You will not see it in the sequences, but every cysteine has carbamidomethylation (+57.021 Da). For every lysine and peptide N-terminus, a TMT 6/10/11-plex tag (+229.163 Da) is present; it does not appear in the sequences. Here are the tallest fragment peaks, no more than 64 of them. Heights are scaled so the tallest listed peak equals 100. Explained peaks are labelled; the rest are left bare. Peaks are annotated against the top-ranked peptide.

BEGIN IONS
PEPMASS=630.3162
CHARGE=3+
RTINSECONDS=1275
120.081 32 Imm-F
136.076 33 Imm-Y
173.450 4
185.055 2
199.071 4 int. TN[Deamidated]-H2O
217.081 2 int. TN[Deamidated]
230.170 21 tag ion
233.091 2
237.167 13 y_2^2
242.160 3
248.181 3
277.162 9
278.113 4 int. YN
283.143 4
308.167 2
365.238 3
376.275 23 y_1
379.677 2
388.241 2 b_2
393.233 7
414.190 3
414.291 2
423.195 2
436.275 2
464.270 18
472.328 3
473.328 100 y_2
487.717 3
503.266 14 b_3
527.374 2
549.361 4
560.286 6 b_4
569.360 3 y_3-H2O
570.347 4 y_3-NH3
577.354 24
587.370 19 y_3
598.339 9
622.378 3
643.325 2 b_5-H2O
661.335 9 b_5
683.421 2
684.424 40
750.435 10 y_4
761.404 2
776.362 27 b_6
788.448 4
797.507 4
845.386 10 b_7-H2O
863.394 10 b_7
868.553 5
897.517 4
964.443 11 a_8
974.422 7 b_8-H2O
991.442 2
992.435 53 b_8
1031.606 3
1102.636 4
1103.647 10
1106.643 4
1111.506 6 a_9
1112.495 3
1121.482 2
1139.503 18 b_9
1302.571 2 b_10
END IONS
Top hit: GTN[Deamidated]GTDSEFYNPK
Conf.: confident
Could also be: none found
Chemical formula: C77[13C]8H127N17[15N]2O29
Backbone bonds with an ion: 11 of 12
Measured neutral mass: 1887.927 Da

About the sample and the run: The sample is from Arabidopsis thaliana. The peptides come from proteins digested with trypsin. Precursors were fragmented using HCD; instrument: Q Exactive.